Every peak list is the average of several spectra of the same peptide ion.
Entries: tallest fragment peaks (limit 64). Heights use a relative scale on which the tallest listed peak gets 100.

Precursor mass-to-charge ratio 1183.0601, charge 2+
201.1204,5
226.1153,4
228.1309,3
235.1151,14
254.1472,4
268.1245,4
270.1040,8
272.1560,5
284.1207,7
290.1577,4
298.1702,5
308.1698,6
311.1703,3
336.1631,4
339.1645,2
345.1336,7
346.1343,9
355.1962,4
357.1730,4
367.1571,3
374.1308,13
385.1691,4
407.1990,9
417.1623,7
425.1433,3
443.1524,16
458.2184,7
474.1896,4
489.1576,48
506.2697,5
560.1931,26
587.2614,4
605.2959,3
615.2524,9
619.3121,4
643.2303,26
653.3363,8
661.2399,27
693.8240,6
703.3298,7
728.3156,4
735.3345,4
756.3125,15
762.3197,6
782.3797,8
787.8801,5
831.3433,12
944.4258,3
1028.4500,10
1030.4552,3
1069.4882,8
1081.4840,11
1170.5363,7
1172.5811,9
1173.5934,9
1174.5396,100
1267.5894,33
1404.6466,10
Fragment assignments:
* 407.1990 = y3 +TMR
* 506.2697 = y4 +V
* 653.3363 = y5 +F
* 782.3797 = y6 +E
* 1069.4882 = y9 +SAE
* 1170.5363 = y10 +T
* 1267.5894 = y11 +P
* 1404.6466 = y12 +H
* 787.8801 = y14++ +GI
* 693.8240 = y12-H2O++
* 374.1308 = b3-NH3
* 489.1576 = b4-NH3
* 560.1931 = b5-NH3
* 661.2399 = b6-NH3
* 831.3433 = b8-NH3
* 944.4258 = b9-NH3
* 1081.4840 = b10-NH3
* 1174.5396 = precursor-NH3++
* 201.1204 = int(VT)
* 235.1151 = int(HP)
* 254.1472 = int(TIG-H2O)
* 272.1560 = int(TIG)
* 308.1698 = int(GIH)
* 336.1631 = int(HPT)
* 357.1730 = int(PTSA)
* 417.1623 = int(SAEE)
* 615.2524 = int(PTSAEE)
Call: QDFDATIGIHPTSAEEFVTMR (prob. 0.99)
Modified residues: none
Cleavages seen: 9 of 20
Stretches of unproven order: Q1-I7, G8-I9, S13-E15, T19-R21

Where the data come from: Sample organism: Zea mays. The technique used to fragment the peptides was CID.